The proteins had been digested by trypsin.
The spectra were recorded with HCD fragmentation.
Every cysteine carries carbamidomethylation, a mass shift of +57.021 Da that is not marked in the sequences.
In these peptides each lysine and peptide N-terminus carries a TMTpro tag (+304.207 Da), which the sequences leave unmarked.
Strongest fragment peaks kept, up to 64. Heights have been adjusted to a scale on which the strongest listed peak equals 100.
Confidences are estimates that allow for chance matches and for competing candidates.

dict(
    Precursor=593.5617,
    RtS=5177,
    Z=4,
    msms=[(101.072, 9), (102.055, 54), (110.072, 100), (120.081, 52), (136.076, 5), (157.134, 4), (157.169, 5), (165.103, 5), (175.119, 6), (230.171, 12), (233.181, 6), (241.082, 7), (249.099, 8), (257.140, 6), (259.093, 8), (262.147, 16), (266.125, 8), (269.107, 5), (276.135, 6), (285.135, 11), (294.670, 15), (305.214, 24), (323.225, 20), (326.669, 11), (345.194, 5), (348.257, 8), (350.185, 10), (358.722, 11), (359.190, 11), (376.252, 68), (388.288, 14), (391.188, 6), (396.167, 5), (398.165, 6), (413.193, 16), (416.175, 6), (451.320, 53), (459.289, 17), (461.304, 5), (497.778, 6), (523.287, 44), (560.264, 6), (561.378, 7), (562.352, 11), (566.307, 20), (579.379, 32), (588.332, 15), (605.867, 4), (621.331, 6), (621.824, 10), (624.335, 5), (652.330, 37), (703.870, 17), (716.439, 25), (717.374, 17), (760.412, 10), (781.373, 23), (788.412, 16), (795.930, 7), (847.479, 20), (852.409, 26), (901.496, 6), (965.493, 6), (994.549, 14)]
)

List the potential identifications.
{"AM(ox)EEALFQHFMHQK": "99%"}

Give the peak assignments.
ion	m/z
immonium Q	101.072
immonium E	102.055
immonium H	110.072
immonium F	120.081
EE-H2O internal	241.082
HF-CO internal	257.140
EE internal	259.093
QH internal	266.125
MH internal	269.107
FQ internal	276.135
HF internal	285.135
whole tag	305.214
a1	348.257
y3^2	358.722
b1	376.252
FQH internal	413.193
HFM internal	416.175
y1	451.320
b2-CH4SO	459.289
y5^2	497.778
b2	523.287
FQHF internal	560.264
y2-NH3	562.352
y6^2	566.307
y2	579.379
b3-CH4SO	588.332
y7-NH3^2	621.824
a3	624.335
b3	652.330
y8^2	703.870
y3	716.439
b4-CH4SO	717.374
y9^2	760.412
b4	781.373
b5-CH4SO	788.412
y10^2	795.930
y4	847.479
b5	852.409
b6-CH4SO	901.496
b6	965.493
y5	994.549

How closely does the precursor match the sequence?
By calculation the m/z is 593.5600, which means an error of +2.8 ppm.

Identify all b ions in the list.
b1, b2, b3, b4, b5 and b6.

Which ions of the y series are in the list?
y1, y2, y3, y4, y5, y6, y8, y9 and y10.

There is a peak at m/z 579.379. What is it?
The ion observed at m/z 579.379 is y2. It represents the last 2 residues (QK), charge 1+.